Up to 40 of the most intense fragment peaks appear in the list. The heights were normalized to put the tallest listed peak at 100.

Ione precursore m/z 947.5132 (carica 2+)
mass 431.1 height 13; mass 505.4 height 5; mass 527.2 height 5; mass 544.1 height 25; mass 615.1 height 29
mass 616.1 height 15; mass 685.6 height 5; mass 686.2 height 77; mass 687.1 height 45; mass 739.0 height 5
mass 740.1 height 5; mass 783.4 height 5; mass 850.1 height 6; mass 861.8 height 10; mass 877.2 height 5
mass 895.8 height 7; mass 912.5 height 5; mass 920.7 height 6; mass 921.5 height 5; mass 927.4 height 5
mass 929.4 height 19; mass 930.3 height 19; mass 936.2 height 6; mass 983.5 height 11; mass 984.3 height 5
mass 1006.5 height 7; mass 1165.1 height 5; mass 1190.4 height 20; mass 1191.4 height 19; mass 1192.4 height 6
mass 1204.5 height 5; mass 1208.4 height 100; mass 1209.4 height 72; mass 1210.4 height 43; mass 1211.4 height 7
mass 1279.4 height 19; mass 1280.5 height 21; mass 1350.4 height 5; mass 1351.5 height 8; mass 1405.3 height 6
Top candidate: (+42.01)-TSEAIAAPQPTVPETVLK (high, 90%)
Mods: acetylation on the N-terminus
Molecular formula: C84H140N20O29
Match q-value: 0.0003
Protein: 60S ribosomal protein L7 (KP509_11G041100, A0A8T2TUN3)
Observed mass: 1893.012 Da
Peak labels:
| m/z | ion |
|---|---|
| 983.5 | y9 |
| 1279.4 | y12 |
| 1350.4 | y13 |
| 431.1 | b4 |
| 544.1 | b5 |
| 615.1 | b6 |
| 783.4 | b8 |
| 686.2 | y6 or b7 |
| 1190.4 | b12-H2O or y11-H2O |
| 1208.4 | y11 or b12 |
| 616.1 | b6 13C |
| 984.3 | y9 13C |

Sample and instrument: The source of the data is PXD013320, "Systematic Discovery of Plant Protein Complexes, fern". The sample under study is from Ceratopteris richardii. Sample conditions: run type: fraction series; material: frond extract; extract: native extract, size exclusion chromatography. The digesting enzyme was trypsin. What were the spectra measured on? Orbitrap Fusion. Fragment m/z values are accurate only to about 0.5.